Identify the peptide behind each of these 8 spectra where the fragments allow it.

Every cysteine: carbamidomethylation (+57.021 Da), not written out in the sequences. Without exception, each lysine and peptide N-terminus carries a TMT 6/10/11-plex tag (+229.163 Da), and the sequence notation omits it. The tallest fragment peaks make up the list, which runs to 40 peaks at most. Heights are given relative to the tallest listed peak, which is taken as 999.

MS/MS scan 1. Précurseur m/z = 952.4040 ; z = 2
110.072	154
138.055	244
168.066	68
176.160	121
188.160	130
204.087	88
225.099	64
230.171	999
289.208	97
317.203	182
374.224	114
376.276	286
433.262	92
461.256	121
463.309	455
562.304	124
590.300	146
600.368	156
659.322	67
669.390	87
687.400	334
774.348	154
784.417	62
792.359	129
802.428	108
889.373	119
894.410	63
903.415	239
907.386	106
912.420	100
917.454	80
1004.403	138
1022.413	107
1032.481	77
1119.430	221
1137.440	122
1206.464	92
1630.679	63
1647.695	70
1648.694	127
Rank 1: SGSES[+79.9663]DDDDSHSK
Match confidence: 99%
Species: Mus musculus
Fragment ions: imm(H) (110.072); internal SH (225.099); whole tag (230.171); a1 (289.208); b1 (317.203); b2 (374.224); y1 (376.276); a3 (433.262); b3 (461.256); y2 (463.309); a4 (562.304); b4 (590.300); y3 (600.368); b5-H3PO4 (659.322); y4-H2O (669.390); y4 (687.400); b6-H3PO4 (774.348); y5-H2O (784.417); y5 (802.428); b7-H3PO4 (889.373); precursor-H3PO4^2+ (903.415); y6 (917.454); b8-H3PO4 (1004.403); y7 (1032.481); b9-H3PO4 (1119.430); b10-H3PO4 (1206.464)

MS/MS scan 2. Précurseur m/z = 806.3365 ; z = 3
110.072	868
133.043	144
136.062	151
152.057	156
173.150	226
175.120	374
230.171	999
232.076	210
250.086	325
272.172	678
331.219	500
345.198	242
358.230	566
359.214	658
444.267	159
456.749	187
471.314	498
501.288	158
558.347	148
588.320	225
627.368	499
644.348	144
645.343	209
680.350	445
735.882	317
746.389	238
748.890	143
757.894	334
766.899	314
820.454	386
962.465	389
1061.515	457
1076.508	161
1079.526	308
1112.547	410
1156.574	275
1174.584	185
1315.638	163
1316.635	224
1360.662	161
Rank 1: not identified

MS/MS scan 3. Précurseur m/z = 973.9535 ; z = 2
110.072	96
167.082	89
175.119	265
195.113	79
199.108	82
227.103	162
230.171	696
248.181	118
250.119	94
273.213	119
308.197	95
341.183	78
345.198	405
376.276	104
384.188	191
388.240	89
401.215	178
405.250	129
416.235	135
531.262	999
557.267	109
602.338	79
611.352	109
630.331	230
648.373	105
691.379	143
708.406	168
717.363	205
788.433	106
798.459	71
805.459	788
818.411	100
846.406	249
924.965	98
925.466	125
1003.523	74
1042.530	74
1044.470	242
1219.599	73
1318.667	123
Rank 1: DADVSEES[+79.9663]PPPLPER
Match confidence: 99%
Species: Mus musculus
Fragment ions: y1 (175.119); internal PP (195.113); internal PE-CO (199.108); internal PE (227.103); whole tag (230.171); internal PPL (308.197); b1 (345.198); y3-NH3 (384.188); a2 (388.240); y3 (401.215); internal PPPL (405.250); b2 (416.235); b3 (531.262); a4 (602.338); y5 (611.352); b4 (630.331); y6-NH3 (691.379); y6 (708.406); b5 (717.363); y7-NH3 (788.433); y7 (805.459); a6 (818.411); b6 (846.406); precursor-H3PO4^2+ (924.965); precursor-H3PO4^2+ isotope (925.466); y9-H3PO4 (1003.523); b8-H3PO4 (1044.470); y11-H3PO4 (1219.599); y12-H3PO4 (1318.667)

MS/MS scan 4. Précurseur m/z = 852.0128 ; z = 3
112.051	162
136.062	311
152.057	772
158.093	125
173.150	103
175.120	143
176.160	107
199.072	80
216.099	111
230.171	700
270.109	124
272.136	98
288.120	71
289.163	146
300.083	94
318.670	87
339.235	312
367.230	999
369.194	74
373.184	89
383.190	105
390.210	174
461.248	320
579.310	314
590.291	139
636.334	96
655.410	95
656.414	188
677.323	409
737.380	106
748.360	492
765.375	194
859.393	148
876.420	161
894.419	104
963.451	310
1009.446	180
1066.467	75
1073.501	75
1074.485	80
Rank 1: HPDGEEDGN[+0.9840]S[+79.9663]DQSQASEATGGR
Match confidence: 80%
Close rivals: HPDGEEDGNS[+79.9663]DQ[+0.9840]SQASEATGGR, probability 5%
Fragment ions under the best match: y1-NH3 (158.093); y1 (175.120); internal QS (216.099); whole tag (230.171); internal PDG (270.109); y3-NH3 (272.136); internal ASE (288.120); y3 (289.163); b4^2+ (318.670); a1 (339.235); b1 (367.230); y4-NH3 (373.184); b5^2+ (383.190); y4 (390.210); y5 (461.248); b3 (579.310); y6 (590.291); b4 (636.334); y7 (677.323); a5 (737.380); y8 (748.360); b5 (765.375); y9-NH3 (859.393); y9 (876.420); b6 (894.419); y10 (963.451); b7 (1009.446); b8 (1066.467); y11-H2O (1073.501); y11-NH3 (1074.485)

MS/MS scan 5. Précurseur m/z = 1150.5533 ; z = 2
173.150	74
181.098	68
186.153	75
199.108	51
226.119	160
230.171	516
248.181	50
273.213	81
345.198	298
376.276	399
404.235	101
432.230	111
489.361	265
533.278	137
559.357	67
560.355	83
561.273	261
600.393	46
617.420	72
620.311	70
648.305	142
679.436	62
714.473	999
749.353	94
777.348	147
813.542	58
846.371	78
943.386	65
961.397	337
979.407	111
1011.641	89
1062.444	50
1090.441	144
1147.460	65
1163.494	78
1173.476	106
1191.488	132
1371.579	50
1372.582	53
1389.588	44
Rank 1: DSESESDET[+79.9663]PTVPQLK
Match confidence: 70%
Close rivals: DSESES[+79.9663]DETPTVPQLK, probability 30%
Species: Mus musculus
Fragment ions under the best match: internal PT-H2O (181.098); internal PT (199.108); internal PQ (226.119); whole tag (230.171); b1 (345.198); y1 (376.276); a2 (404.235); b2 (432.230); y2 (489.361); a3 (533.278); b3 (561.273); y3-NH3 (600.393); y3 (617.420); a4 (620.311); b4 (648.305); y4 (714.473); a5 (749.353); b5 (777.348); y5 (813.542); b6-H2O (846.371); b7-H2O (961.397); b7 (979.407); y7 (1011.641); b8-H2O (1090.441); b9-H3PO4 (1191.488); b11-H3PO4 (1389.588)

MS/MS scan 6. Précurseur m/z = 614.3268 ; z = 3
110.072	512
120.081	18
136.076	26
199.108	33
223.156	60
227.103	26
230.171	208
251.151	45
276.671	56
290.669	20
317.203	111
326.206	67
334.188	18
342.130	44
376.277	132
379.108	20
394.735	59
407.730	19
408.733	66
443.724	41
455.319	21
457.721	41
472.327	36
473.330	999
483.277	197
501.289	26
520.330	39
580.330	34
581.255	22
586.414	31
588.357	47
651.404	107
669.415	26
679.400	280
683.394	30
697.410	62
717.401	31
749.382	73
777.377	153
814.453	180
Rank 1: SPS[+79.9663]PVHLPEDPK
Match confidence: 95%
Species: Mus musculus
Fragment ions: imm(H) (110.072); internal PE-CO (199.108); internal HL-CO (223.156); internal PE (227.103); whole tag (230.171); internal HL (251.151); b1 (317.203); internal PVH (334.188); internal PED (342.130); y1 (376.277); y5^2+ (407.730); b6-H3PO4^2+ (408.733); y2-H2O (455.319); b6^2+ (457.721); y2 (473.330); b3-H3PO4 (483.277); b4-H3PO4 (580.330); b3 (581.255); y3 (588.357); b5-H3PO4 (679.400); y4 (717.401); a5 (749.382); b5 (777.377); y5 (814.453)

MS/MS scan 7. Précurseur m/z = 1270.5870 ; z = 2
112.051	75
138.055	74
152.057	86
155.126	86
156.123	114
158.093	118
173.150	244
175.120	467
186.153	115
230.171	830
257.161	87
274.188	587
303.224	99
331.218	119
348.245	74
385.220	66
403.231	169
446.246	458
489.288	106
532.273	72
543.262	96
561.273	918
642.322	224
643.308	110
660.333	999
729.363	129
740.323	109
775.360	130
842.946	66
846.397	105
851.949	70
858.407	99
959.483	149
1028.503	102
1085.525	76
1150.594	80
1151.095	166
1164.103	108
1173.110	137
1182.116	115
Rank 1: TDDVS[+79.9663]EKTS[+79.9663]LADQEEVR
Match confidence: 75%
Close rivals: TDDVSEKT[+79.9663]S[+79.9663]LADQEEVR, probability 15%; TDDVS[+79.9663]EKT[+79.9663]SLADQEEVR, probability 10%
Species: Mus musculus
Fragment ions under the best match: y1-NH3 (158.093); y1 (175.120); whole tag (230.171); y2-NH3 (257.161); y2 (274.188); a1 (303.224); b1 (331.218); y3-H2O (385.220); y3 (403.231); b2 (446.246); y4 (532.273); b3-H2O (543.262); b3 (561.273); y5-NH3 (643.308); b5-H3PO4 (729.363); y6 (775.360); y7 (846.397); b6-H3PO4 (858.407); y8 (959.483); y9-H3PO4 (1028.503)

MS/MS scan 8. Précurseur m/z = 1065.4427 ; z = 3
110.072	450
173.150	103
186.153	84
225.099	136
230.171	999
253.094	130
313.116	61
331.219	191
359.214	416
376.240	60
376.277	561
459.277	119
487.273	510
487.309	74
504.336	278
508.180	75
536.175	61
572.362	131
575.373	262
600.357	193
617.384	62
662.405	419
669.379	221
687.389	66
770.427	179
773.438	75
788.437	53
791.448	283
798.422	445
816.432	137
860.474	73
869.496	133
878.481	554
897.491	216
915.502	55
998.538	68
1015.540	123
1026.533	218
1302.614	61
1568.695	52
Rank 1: EQLS[+79.9663]EVEGS[+79.9663]GEDDQGDDHSESAQK
Match confidence: 98%
Species: Mus musculus
Fragment ions: imm(H) (110.072); internal HS (225.099); whole tag (230.171); internal DH (253.094); a1 (331.219); b1 (359.214); y1 (376.277); a2 (459.277); b2 (487.273); y2-NH3 (487.309); y2 (504.336); a3 (572.362); y3 (575.373); b3 (600.357); y4 (662.405); b4-H3PO4 (669.379); y5-H2O (773.438); y5 (791.448); b5-H3PO4 (798.422); y6-H2O (860.474); y6 (878.481); b6-H3PO4 (897.491); y7 (1015.540); b7-H3PO4 (1026.533); y10 (1302.614)

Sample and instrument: The specimen is from Mus musculus. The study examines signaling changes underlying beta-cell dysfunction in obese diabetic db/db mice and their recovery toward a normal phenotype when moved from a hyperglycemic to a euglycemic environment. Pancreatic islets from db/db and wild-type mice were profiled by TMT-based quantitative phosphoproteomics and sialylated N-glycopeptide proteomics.